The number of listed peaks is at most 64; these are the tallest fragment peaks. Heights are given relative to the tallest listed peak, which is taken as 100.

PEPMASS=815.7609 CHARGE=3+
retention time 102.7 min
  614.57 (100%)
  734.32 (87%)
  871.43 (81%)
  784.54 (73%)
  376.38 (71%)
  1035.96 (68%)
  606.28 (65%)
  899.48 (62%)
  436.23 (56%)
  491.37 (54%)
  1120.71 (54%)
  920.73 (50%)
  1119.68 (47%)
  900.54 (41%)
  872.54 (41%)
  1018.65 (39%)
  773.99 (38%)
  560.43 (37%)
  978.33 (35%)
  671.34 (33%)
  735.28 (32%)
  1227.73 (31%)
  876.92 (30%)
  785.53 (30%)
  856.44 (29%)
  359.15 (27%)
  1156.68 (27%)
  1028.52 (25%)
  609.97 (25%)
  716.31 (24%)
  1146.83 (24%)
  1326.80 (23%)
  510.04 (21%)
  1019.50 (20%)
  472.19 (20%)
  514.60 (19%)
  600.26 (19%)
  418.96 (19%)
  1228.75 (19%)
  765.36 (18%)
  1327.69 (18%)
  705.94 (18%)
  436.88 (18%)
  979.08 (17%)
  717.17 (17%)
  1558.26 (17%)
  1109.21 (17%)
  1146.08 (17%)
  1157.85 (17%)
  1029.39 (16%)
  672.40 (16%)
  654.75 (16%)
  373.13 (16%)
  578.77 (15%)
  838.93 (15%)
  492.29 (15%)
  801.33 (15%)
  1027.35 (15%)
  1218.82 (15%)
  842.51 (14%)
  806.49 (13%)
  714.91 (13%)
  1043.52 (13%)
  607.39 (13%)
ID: [TMT6plex]-LEQALDEQAVTFHQDDK[TMT6plex] - near certain, 99%
Mods: a TMT 6/10/11-plex tag on the N-terminus and a TMT 6/10/11-plex tag on K17
Monoisotopic mass: 2444.2589 Da
Precursor mass error: +0.8 ppm
Intensity explained: 76%
Backbone bonds with an ion: 15 of 16
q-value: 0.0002
Protein: U3 small nucleolar RNA-associated protein 12 (PAPYR_6107, A0ABQ8UIC0)
Measured neutral mass: 2444.261 Da
Assignments: 376.38 -> y1; 436.23 -> y5^2+; 472.19 -> b2; 491.37 -> y2; 492.29 -> y2 M+1; 510.04 -> y6^2+; 560.43 -> y7^2+; 578.77 -> b8^2+; 600.26 -> b3; 606.28 -> y3; 607.39 -> y3 M+1; 609.97 -> y8^2+; 614.57 -> b9^2+; 671.34 -> b4; 672.40 -> b4 M+1; 734.32 -> y4; 735.28 -> y4 M+1; 773.99 -> y11^2+; 784.54 -> b5; 785.53 -> b5 M+1; 856.44 -> b13^2+; 871.43 -> y5; 872.54 -> y5 M+1; 899.48 -> b6; 900.54 -> b6 M+1; 920.73 -> b14^2+; 978.33 -> b15^2+; 1018.65 -> y6; 1019.50 -> y6 M+1; 1028.52 -> b7; 1029.39 -> b7 M+1; 1035.96 -> b16^2+; 1119.68 -> y7; 1156.68 -> b8; 1157.85 -> b8 M+1; 1218.82 -> y8; 1227.73 -> b9; 1228.75 -> b9 M+1; 1326.80 -> b10; 1327.69 -> b10 M+1

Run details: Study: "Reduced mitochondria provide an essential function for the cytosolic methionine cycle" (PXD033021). Taxonomy: Paratrimastix pyriformis. The sample: material: cells; tmt channels: differential centrifugation subcellular fractions (LOPIT). Protease: trypsin. Acquisition: CID on Orbitrap Fusion. Fragments were measured at unit resolution, so match them within 0.5 m/z.